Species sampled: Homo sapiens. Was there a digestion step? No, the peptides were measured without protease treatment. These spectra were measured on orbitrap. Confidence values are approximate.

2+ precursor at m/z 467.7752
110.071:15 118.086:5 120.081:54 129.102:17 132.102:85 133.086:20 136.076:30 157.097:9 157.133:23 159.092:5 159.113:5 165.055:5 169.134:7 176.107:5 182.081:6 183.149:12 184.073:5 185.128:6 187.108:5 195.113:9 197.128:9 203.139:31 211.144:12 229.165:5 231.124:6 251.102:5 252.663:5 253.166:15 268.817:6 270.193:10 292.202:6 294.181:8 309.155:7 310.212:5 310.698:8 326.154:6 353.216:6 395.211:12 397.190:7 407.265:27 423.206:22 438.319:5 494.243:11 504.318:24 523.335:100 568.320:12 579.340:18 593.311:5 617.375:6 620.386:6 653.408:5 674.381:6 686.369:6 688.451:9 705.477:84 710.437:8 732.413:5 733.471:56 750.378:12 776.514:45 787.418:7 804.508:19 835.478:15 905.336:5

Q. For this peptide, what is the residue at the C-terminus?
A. That is leucine or isoleucine (L/I).

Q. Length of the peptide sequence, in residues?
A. 9 residues long.

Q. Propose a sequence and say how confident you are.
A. VPLPPPMAI
How sure: 99%

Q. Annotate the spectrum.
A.
m/z 132.102: y1
m/z 169.134: a2
m/z 185.128: y2-H2O
m/z 197.128: b2
m/z 203.139: y2
m/z 292.202: b3-H2O
m/z 310.212: b3
m/z 326.154: internal-PPM
m/z 397.190: internal-PPMA
m/z 407.265: b4
m/z 423.206: internal-PPPM
m/z 494.243: internal-PPPMA
m/z 504.318: b5
m/z 732.413: b7
m/z 835.478: y8

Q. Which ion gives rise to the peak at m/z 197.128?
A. The ion at m/z 197.128 is b2, corresponding to the first 2 residues (VP), charge 1+.

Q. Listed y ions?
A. y1, y2 and y8.

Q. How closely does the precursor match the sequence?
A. The calculated m/z comes out at 467.7752, for an error of +0.1 ppm.